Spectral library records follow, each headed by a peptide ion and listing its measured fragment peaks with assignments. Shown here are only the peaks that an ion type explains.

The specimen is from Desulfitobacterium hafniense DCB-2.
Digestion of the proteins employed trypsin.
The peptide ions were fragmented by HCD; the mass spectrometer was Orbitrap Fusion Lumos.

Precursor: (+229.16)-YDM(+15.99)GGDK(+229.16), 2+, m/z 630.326
230.172 Th / 287 [whole tag]
365.242 Th / 158 [a1]
376.279 Th / 184 [y1]
393.237 Th / 66 [b1]
480.270 Th / 123 [a2]
491.307 Th / 20 [y2]
508.265 Th / 200 [b2]
548.329 Th / 34 [y3]
591.303 Th / 22 [b3-CH4SO]
598.326 Th / 1000 [precursor-CH4SO 2+]
605.351 Th / 99 [y4]
621.320 Th / 11 [precursor-H2O 2+]
648.324 Th / 14 [b4-CH4SO]
688.388 Th / 142 [y5-CH4SO]
705.346 Th / 16 [b5-CH4SO]
752.387 Th / 14 [y5]
803.416 Th / 93 [y6-CH4SO]
820.374 Th / 138 [b6-CH4SO]
867.413 Th / 11 [y6]
884.372 Th / 16 [b6]
Match confidence: confident

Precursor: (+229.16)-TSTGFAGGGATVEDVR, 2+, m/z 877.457
120.082 Th / 18 [immonium F]
158.094 Th / 64 [y1-NH3]
172.073 Th / 20 [int. GGG]
175.120 Th / 306 [y1]
201.125 Th / 20 [int. TV]
230.172 Th / 328 [whole tag]
257.163 Th / 110 [y2-NH3]
274.189 Th / 1000 [y2]
303.226 Th / 65 [a1]
331.221 Th / 138 [b1]
389.218 Th / 61 [y3]
390.258 Th / 31 [a2]
400.243 Th / 31 [b2-H2O]
418.254 Th / 92 [b2]
491.307 Th / 66 [a3]
576.324 Th / 127 [b4]
695.398 Th / 133 [a5]
723.394 Th / 157 [b5]
794.430 Th / 90 [b6]
851.449 Th / 41 [b7]
908.476 Th / 65 [b8]
960.482 Th / 61 [y10]
965.497 Th / 106 [b9]
1008.545 Th / 34 [a10]
1031.520 Th / 135 [y11]
1036.533 Th / 85 [b10]
1109.587 Th / 31 [a11]
1119.574 Th / 37 [b11-H2O]
1137.580 Th / 73 [b11]
1178.584 Th / 36 [y12]
1235.612 Th / 93 [y13]
1336.660 Th / 84 [y14]
1423.695 Th / 77 [y15]
1480.723 Th / 90 [b14]
Match confidence: confident

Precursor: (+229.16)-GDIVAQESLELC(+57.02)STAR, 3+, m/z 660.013
101.072 Th / 67 [immonium Q]
102.056 Th / 71 [immonium E]
133.044 Th / 41 [immonium C(cam)]
158.094 Th / 96 [y1-NH3]
175.120 Th / 508 [y1]
229.131 Th / 44 [y2-NH3]
230.172 Th / 405 [whole tag]
246.158 Th / 50 [y2]
330.168 Th / 38 [int. ESL]
347.206 Th / 50 [y3]
402.222 Th / 537 [b2]
434.239 Th / 159 [y4]
487.312 Th / 106 [a3]
515.307 Th / 762 [b3]
577.244 Th / 42 [y5-NH3]
586.381 Th / 122 [a4]
594.271 Th / 313 [y5]
614.376 Th / 1000 [b4]
657.419 Th / 53 [a5]
685.414 Th / 501 [b5]
707.356 Th / 395 [y6]
785.478 Th / 49 [a6]
813.473 Th / 241 [b6]
818.388 Th / 78 [y7-H2O]
836.399 Th / 415 [y7]
942.517 Th / 100 [b7]
949.484 Th / 207 [y8]
1011.538 Th / 142 [b8-H2O]
1029.548 Th / 69 [b8]
1036.516 Th / 292 [y9]
Match confidence: confident

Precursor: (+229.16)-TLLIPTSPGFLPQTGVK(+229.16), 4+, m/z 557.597
120.081 Th / 66 [immonium F]
155.082 Th / 138 [int. PG]
157.098 Th / 18 [int. GV]
171.114 Th / 30 [int. PT-CO]
181.098 Th / 89 [int. PT-H2O]
183.150 Th / 16 [int. IP-CO]
185.093 Th / 21 [int. SP]
198.125 Th / 38 [int. PQ-CO]
199.109 Th / 25 [int. PT]
205.098 Th / 16 [int. GF]
211.145 Th / 26 [int. IP]
226.120 Th / 118 [int. PQ]
230.171 Th / 163 [whole tag]
242.115 Th / 49 [int. SPG]
268.131 Th / 100 [int. PTS-H2O]
286.142 Th / 19 [int. PTS]
302.152 Th / 231 [int. PGF]
303.225 Th / 52 [a1]
309.158 Th / 21 [int. PQT-H2O]
327.168 Th / 20 [int. PQT]
331.220 Th / 292 [b1]
372.234 Th / 16 [y5-H2O 2+]
376.278 Th / 302 [y1]
389.185 Th / 15 [int. SPGF]
415.236 Th / 66 [int. PGFL]
416.310 Th / 152 [a2]
420.763 Th / 42 [y6-H2O 2+]
426.295 Th / 70 [b2-H2O]
429.769 Th / 43 [y6 2+]
444.305 Th / 1000 [b2]
475.347 Th / 116 [y2]
529.395 Th / 232 [a3]
532.369 Th / 228 [y3]
587.284 Th / 30 [int. PTSPGF]
615.409 Th / 17 [y4-H2O]
633.417 Th / 233 [y4]
642.480 Th / 53 [a4]
670.475 Th / 472 [b4]
743.465 Th / 26 [y5-H2O]
744.451 Th / 51 [y5-NH3]
761.477 Th / 34 [y5]
840.518 Th / 65 [y6-H2O]
858.530 Th / 249 [y6]
868.575 Th / 21 [b6]
937.601 Th / 25 [b7-H2O]
955.609 Th / 28 [b7]
Match confidence: confident